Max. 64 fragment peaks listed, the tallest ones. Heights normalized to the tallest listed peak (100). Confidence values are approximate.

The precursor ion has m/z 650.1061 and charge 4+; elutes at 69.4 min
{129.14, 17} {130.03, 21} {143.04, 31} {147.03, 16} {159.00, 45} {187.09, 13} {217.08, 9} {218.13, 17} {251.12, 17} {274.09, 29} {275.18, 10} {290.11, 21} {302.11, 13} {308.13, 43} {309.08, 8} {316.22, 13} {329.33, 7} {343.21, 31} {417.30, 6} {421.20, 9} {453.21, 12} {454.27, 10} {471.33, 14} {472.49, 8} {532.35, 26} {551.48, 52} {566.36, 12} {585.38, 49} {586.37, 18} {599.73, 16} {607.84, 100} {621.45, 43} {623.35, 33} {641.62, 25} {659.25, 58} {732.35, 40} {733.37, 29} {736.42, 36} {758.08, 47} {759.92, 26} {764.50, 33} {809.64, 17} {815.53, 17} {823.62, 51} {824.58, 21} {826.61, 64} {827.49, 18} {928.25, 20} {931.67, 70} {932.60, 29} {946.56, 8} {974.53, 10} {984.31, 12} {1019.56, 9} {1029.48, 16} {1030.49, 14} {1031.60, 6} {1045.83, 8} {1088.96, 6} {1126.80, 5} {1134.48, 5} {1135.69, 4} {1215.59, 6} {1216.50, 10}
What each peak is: y17²⁺ (931.67), y15²⁺ (826.61), y18³⁺ (659.25), y15³⁺ (551.48), y14²⁺ (758.08), y17³⁺ (621.45), b3 (308.13), b7 (736.42), b6 (623.35), a2 (143.04), y5 (532.35), y1-NH3 (130.03), b3-H2O (290.11), y1-H2O (129.14), b8-H2O (815.53), y2 (218.13), y1 (147.03), b11²⁺ (599.73), y6²⁺ (316.22), b18²⁺ (984.31), b4 (421.20), b9 (946.56), y19²⁺ (1045.83), y3-NH3 (329.33), y20²⁺ (1088.96), b8²⁺ (417.30), b21²⁺ (1126.80)
Proposed peptides:
1. GLHLSDIPIHDATRDVILVGEQAK: 0.99
Error: -0.8 ppm | Cleavages seen: 14 of 23 | Measured neutral mass: 2596.395 Da | Residues the ladder does not order: G1-H3, A12-L18, G20-E21

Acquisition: Sample species: Mus musculus. Sample conditions: strain: Swiss; material: brain synaptic membrane fraction; time: postnatal day 15. enzyme=trypsin. The mass spectrometer used was Orbitrap Fusion, with HCD as the fragmentation method. Expect fragment mass errors of up to 0.5 m/z.